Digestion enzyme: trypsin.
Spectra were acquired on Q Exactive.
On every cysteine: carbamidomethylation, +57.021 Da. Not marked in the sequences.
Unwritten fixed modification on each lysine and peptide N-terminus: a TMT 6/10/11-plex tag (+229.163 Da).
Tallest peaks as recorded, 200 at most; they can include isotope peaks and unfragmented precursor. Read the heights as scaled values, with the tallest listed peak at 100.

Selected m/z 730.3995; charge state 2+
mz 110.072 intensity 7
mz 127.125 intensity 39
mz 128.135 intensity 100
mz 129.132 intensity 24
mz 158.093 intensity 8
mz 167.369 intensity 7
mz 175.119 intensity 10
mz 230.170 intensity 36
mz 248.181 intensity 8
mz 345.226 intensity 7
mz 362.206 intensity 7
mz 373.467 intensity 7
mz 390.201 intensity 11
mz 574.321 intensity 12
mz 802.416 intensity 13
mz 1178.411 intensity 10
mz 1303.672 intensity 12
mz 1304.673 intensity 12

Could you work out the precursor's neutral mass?
First m/z − 1.00728, then × 2: 1458.784 Da.

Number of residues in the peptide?
It has 11 residues.

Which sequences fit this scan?
CLAPMLAEAVR
Match probability: 0.99

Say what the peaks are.
reporter (127.125) | reporter (128.135) | reporter (129.132) | y1-17 (158.093) | y1 (175.119) | cleaved tag (230.170) | y3 (345.226) | a1 (362.206) | b1 (390.201) | b3 (574.321) | b5 (802.416)

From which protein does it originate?
Trifunctional enzyme subunit alpha, mitochondrial (hadhab, A3KMH5), residues 550 to 560 (shared; other genes: 1).

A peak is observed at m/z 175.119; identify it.
The m/z 175.119 peak is y1, meaning the last residue (R), charge 1+.

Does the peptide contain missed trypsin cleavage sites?
It has none.

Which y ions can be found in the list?
y1 and y3.